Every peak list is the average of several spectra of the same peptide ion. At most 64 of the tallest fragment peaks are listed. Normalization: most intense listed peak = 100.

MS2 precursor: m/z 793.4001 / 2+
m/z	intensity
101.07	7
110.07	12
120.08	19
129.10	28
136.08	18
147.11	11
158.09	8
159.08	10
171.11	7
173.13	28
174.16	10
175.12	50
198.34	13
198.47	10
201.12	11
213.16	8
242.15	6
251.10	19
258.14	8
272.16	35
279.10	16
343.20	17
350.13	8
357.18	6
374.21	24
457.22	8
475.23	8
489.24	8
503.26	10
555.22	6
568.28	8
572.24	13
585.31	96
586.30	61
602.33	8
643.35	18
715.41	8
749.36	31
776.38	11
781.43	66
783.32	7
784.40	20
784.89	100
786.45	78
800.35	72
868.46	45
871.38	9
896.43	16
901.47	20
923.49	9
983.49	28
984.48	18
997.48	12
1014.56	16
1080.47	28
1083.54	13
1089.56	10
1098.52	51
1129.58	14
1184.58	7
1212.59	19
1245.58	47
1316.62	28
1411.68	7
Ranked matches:
* NGERDIDALVEQAR: very strong
Mods: none | Calculated mass: 1584.7856 Da | Bonds covered: 10 of 13 | From protein: Uncharacterized protein YbeL (ybeL, P0AAT9) | Residues: 21-34
Assignments:
101.07	7	imm. Q
110.07	12	?
120.08	19	?
129.10	28	?
136.08	18	?
147.11	11	?
158.09	8	y1-NH3
159.08	10	?
171.11	7	?
173.13	28	?
174.16	10	?
175.12	50	y1
198.34	13	?
198.47	10	?
201.12	11	?
213.16	8	int. LV
242.15	6	?
251.10	19	?
258.14	8	?
272.16	35	?
279.10	16	?
343.20	17	?
350.13	8	?
357.18	6	y3-NH3
374.21	24	y3
457.22	8	b4
475.23	8	?
489.24	8	?
503.26	10	y4
555.22	6	b5-NH3
568.28	8	?
572.24	13	b5
585.31	96	?
586.30	61	?
602.33	8	y5
643.35	18	y11++
715.41	8	y6
749.36	31	?
776.38	11	?
781.43	66	?
783.32	7	b7-NH3
784.40	20	precursor-H2O++
784.89	100	precursor-NH3++
786.45	78	y7
800.35	72	b7
868.46	45	?
871.38	9	b8
896.43	16	?
901.47	20	y8
923.49	9	?
983.49	28	?
984.48	18	b9
997.48	12	?
1014.56	16	y9
1080.47	28	?
1083.54	13	b10
1089.56	10	?
1098.52	51	?
1129.58	14	y10
1184.58	7	a11
1212.59	19	b11
1245.58	47	?
1316.62	28	?
1411.68	7	b13

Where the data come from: Taxon: Escherichia coli. Fragmentation type: HCD.